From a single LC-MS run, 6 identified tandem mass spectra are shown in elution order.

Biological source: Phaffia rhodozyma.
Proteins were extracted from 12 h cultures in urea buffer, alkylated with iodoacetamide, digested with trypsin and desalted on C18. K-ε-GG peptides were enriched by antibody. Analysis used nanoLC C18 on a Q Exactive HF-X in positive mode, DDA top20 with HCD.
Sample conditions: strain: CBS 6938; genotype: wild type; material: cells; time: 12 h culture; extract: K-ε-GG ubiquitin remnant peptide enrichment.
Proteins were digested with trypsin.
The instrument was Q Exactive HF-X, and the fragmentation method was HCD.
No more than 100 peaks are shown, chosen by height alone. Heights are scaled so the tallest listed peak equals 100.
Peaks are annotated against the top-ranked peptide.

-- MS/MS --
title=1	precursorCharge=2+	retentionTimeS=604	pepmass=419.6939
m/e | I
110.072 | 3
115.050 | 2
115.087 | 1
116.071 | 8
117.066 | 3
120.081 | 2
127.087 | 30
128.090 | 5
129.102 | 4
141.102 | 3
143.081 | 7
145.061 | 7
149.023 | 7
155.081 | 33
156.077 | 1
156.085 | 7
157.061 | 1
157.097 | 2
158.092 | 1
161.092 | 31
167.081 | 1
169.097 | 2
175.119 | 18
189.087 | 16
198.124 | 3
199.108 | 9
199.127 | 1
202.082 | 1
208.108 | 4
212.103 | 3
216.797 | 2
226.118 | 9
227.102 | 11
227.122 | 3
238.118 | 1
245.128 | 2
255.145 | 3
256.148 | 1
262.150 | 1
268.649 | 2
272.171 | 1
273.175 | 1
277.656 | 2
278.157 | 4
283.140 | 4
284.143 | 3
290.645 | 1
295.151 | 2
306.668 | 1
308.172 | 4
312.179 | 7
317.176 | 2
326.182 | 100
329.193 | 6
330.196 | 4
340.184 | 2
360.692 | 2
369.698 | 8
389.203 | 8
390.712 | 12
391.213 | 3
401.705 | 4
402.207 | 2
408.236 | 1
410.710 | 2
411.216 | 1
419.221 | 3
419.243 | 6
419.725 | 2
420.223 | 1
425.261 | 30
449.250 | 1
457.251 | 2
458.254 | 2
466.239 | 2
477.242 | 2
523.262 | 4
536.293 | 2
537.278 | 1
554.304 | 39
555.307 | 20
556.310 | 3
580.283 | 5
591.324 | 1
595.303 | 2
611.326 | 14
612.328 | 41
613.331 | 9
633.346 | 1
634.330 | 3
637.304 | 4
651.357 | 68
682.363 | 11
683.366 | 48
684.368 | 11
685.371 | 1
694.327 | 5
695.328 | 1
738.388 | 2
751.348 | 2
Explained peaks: a2 (117.066) | Imm-F (120.081) | b2 (145.061) | y1-NH3 (158.092) | y1 (175.119) | b3 (202.082) | y2 (262.150) | y6++ (290.645) | y4 (466.239) | y5 (523.262) | y6 (580.283) | y7 (637.304) | y8 (694.327) | y8 13C (695.328) | y9 (751.348)
Sequence: SGGGGGGFSR
Probability: 0.90
Calculated mass: 837.3729 Da | Precursor error: +0.4 ppm | From protein: ATP-dependent RNA helicase (A0A0F7SSI1) | Measured neutral mass: 837.373 Da

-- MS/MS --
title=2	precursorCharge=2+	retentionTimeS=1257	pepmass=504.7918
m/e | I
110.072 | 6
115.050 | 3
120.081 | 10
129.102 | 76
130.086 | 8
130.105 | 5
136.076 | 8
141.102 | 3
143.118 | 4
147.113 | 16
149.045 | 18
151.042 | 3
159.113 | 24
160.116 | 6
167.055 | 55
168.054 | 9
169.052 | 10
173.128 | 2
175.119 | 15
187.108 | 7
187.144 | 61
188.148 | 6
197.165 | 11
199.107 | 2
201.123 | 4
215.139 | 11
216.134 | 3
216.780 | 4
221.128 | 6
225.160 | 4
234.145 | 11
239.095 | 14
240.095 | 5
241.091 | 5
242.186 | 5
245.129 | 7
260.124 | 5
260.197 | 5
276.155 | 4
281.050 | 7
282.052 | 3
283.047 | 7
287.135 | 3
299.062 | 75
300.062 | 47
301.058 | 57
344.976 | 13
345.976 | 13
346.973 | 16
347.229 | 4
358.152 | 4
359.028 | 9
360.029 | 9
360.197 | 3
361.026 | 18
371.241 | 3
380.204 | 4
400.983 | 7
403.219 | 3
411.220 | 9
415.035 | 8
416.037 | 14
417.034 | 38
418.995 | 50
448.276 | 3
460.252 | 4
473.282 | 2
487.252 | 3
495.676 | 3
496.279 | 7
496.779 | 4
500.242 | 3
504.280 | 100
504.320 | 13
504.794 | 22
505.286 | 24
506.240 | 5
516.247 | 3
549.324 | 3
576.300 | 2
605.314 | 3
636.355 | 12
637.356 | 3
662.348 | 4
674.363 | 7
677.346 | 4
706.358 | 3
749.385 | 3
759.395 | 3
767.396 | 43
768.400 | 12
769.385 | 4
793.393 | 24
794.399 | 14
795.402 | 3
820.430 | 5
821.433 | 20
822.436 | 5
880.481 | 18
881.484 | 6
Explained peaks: y1-H2O (129.102) | y1-NH3 (130.086) | y1-H2O 13C (130.105) | y1 (147.113) | y2-H2O (216.134) | b2-NH3 (225.160) | y2 (234.145) | b2 (242.186) | y3 (347.229) | y4 (448.276) | precursor-NH3++ (496.279) | precursor-NH3++ 13C (496.779) | precursor++ (504.794) | y5 (549.324) | y6 (636.355) | y6 13C (637.356) | b6 (662.348) | y7-H2O (749.385) | y7 (767.396) | y7 13C (768.400) | y8 (880.481) | y8 13C (881.484)
Sequence: KIMSTTLSK
Probability: 0.90
Calculated mass: 1007.5685 Da | Precursor error: +0.5 ppm | From protein: Ribosomal protein l24 (A0A0F7SYS0) | Measured neutral mass: 1007.569 Da

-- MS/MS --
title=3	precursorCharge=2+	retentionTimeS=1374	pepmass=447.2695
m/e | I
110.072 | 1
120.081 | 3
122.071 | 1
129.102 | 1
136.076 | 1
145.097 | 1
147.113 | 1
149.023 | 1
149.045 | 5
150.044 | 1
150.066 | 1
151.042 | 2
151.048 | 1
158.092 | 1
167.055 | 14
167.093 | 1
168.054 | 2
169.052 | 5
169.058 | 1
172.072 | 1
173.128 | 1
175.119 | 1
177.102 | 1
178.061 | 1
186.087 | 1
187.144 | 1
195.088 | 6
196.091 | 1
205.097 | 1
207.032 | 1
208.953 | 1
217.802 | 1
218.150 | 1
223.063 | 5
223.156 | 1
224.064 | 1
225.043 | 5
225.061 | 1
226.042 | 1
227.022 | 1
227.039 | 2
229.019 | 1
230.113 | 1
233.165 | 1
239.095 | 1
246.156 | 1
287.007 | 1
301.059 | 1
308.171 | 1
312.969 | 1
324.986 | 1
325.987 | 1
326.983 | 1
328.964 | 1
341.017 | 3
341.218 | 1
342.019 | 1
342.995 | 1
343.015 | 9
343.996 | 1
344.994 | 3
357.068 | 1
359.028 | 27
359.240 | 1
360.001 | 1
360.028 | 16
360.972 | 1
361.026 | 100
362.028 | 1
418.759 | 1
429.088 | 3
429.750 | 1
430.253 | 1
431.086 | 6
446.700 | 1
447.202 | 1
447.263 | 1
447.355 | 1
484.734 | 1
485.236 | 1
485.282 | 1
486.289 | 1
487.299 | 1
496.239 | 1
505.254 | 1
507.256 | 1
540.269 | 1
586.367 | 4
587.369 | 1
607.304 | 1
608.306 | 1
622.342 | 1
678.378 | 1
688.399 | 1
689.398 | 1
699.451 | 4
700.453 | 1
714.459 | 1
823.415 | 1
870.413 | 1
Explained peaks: Imm-H (110.072) | y1-NH3 (158.092) | a2 (167.093) | y1 (175.119) | b2 (195.088) | b2 13C (196.091) | y2 (246.156) | b3 (308.171) | y3 (359.240) | y7++ (418.759) | y4 (487.299) | y5 (586.367) | y5 13C (587.369) | y6 (699.451) | y6 13C (700.453)
Sequence: GHIVQLAR
Probability: 0.90
Calculated mass: 892.5243 Da | Precursor error: +0.2 ppm | From protein: Translational repressor Pumilio/PUF3 and related RNA-binding proteins (Puf superfamily) (A0A0F7SWM9) | Measured neutral mass: 892.524 Da

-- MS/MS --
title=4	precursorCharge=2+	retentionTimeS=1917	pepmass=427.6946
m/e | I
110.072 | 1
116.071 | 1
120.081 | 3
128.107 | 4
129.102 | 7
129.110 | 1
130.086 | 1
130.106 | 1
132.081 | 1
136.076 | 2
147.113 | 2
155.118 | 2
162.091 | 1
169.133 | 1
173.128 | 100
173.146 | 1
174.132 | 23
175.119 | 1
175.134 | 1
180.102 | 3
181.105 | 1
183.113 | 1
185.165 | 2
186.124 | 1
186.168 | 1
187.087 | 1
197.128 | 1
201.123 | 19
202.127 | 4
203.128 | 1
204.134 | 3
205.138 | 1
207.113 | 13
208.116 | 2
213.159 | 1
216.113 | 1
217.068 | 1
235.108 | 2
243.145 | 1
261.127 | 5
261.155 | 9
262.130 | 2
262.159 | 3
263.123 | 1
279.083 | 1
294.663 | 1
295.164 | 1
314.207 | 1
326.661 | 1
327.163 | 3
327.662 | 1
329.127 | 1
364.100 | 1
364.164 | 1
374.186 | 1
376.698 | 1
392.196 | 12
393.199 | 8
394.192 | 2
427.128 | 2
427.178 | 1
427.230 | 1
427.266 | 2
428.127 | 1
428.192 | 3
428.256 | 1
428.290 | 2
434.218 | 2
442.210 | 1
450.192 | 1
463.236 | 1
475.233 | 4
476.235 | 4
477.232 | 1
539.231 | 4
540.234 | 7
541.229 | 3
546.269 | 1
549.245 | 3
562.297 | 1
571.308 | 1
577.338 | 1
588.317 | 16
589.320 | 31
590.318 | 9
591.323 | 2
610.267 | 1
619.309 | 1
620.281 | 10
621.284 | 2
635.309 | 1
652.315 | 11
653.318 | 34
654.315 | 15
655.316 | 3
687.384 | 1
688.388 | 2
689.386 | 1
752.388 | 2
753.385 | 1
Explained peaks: Imm-F (120.081) | y1 (175.119) | a2 (207.113) | a2 13C (208.116) | b2 (235.108) | y3 (434.218) | y4 (549.245) | y5 (620.281) | y5 13C (621.284)
Sequence: SFADC[Carbamidomethyl]VR
Probability: 0.90
Calculated mass: 853.3752 Da | Precursor error: -0.7 ppm | From protein: Karyopherin (Importin) beta 3 (A0A0F7SZ58) | Measured neutral mass: 853.375 Da
Further peaks fit a co-eluting peptide: TVLM[Oxidation]MGGK, 2+, precursor 426.72. Ions: y1 (147.113) | b2 (201.123) | y2 (204.134) | y3 (261.155) | b3 (314.207) | y4 (392.196) | y5 (539.231) | y6 (652.315)

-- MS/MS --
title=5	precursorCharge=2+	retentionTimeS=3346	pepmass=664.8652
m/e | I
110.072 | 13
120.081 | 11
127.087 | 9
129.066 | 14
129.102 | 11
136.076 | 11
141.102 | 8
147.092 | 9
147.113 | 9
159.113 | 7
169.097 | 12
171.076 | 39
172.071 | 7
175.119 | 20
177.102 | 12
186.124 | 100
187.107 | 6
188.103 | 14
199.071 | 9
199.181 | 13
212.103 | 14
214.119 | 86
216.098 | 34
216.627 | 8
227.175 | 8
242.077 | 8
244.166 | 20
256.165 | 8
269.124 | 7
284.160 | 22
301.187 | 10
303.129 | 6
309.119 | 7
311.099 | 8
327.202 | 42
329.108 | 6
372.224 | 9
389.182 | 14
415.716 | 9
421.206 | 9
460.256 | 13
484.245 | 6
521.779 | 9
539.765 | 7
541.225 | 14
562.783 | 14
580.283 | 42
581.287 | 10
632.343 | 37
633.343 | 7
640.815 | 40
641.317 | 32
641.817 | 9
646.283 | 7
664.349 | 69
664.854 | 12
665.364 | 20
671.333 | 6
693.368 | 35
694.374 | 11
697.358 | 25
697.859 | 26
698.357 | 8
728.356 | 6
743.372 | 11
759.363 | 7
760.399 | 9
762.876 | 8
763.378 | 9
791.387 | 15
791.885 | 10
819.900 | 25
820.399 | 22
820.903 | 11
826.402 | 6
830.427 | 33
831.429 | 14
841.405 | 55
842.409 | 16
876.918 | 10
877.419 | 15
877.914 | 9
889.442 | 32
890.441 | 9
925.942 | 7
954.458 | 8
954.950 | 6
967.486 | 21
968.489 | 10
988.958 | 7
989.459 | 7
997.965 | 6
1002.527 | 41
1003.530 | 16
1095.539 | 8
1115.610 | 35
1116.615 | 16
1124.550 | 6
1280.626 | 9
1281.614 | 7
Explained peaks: y1-H2O (129.102) | Imm-Y (136.076) | y1 (147.113) | a2 (186.124) | b2 (214.119) | y2 (244.166) | b3 (327.202) | y4 (372.224) | int QPY (389.182) | y6 (632.343) | y6 13C (633.343) | y7-NH3 (743.372) | y7 (760.399) | y8 (889.442) | y8 13C (890.441) | y9 (1002.527) | y9 13C (1003.530) | y10 (1115.610) | y10 13C (1116.615)
Sequence: NVIIEQPYGAPK
Probability: 0.98
Calculated mass: 1327.7136 Da | Precursor error: +1.7 ppm | From protein: 60 kDa chaperonin (A0A0F7SNM6) | Measured neutral mass: 1327.716 Da

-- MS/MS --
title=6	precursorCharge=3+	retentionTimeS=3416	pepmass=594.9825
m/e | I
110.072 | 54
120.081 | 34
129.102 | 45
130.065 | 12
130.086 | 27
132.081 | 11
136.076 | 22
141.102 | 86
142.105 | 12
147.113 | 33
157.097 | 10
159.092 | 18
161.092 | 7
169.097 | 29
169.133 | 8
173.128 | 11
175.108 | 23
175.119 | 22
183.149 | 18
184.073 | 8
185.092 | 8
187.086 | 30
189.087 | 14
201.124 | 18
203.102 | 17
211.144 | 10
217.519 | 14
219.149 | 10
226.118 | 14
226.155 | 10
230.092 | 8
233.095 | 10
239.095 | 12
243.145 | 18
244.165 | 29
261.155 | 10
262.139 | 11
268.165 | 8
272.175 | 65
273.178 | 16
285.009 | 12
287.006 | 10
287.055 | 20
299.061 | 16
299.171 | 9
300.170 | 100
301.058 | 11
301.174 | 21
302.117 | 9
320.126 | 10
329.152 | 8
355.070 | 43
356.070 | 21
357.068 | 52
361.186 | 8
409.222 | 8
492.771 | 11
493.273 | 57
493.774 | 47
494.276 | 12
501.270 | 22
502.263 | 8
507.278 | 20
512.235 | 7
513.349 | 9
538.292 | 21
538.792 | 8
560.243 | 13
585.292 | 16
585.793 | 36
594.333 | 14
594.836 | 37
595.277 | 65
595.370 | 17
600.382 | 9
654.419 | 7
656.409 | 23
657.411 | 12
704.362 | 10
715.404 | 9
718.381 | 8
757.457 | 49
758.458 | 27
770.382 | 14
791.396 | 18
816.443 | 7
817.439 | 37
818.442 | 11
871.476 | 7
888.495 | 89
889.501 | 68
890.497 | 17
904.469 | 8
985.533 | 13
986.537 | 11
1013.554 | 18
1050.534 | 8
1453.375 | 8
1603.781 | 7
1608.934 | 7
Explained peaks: Imm-H (110.072) | Imm-F (120.081) | y1 (175.119) | b6++ (329.152) | y7++ (409.222) | y9++ (507.278) | y4 (513.349) | b5 (560.243) | y5 (600.382) | b7 (770.382) | y7 (817.439) | y7 13C (818.442) | y9 (1013.554)
Sequence: SSHFTPIPVGC[Carbamidomethyl]SPLKR
Probability: 0.90
Calculated mass: 1781.9247 Da | Precursor error: +0.6 ppm | From protein: H/ACA ribonucleoprotein complex subunit CBF5 (A0A0F7SG67) | Measured neutral mass: 1781.926 Da